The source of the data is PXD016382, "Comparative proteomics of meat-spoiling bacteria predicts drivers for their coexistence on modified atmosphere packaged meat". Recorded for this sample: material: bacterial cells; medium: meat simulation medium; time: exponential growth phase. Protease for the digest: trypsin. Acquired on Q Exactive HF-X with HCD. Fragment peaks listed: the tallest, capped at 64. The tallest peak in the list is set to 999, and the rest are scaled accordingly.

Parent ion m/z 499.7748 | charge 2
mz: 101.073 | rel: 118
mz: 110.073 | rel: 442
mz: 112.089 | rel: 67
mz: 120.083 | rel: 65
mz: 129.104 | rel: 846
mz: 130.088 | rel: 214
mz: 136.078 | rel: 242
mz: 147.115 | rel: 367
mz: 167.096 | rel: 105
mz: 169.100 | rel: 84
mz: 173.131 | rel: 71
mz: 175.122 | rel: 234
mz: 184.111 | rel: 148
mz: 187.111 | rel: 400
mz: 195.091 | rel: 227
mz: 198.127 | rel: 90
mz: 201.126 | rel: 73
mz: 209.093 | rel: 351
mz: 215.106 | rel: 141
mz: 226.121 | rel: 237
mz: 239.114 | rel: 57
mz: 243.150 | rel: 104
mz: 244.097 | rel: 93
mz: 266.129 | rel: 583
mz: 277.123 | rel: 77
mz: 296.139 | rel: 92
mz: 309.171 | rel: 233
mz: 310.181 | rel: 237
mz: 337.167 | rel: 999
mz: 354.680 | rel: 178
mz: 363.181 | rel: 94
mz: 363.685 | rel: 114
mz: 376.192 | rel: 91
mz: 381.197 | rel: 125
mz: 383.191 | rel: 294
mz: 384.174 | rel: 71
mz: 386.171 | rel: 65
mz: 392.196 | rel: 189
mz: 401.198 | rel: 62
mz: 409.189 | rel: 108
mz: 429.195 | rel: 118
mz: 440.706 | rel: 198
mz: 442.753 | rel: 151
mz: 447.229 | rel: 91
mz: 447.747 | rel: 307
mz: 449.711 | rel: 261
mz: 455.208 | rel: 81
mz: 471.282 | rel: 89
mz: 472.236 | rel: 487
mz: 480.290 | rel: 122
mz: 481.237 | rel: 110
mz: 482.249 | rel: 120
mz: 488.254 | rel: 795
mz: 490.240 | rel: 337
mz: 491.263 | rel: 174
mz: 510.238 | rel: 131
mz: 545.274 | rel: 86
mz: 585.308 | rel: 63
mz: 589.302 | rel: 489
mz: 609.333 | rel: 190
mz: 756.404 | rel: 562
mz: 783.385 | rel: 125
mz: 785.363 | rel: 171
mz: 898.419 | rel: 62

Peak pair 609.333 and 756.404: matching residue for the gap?
Observed 147.071, residue mass 147.068, matched to phenylalanine (F).

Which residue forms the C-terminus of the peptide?
Lysine, i.e. K.

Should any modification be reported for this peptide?
No, nothing to report.

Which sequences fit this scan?
NKFEVAYK - 99%

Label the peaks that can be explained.
147.115 y1+, 310.181 y2+, 480.290 y4+, 609.333 y5+, 756.404 y6+, 442.753 y7++, 243.150 b2+, 129.104 y1-H2O+, 130.088 y1-NH3+, 226.121 b2-NH3+, 491.263 precursor-NH3++, 120.083 immonium F, 136.078 immonium Y

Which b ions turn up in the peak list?
b2.

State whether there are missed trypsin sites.
The count is 1, after K2.

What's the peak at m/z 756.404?
The identity of the m/z 756.404 peak is y6+: the last 6 residues (FEVAYK), charge 1+.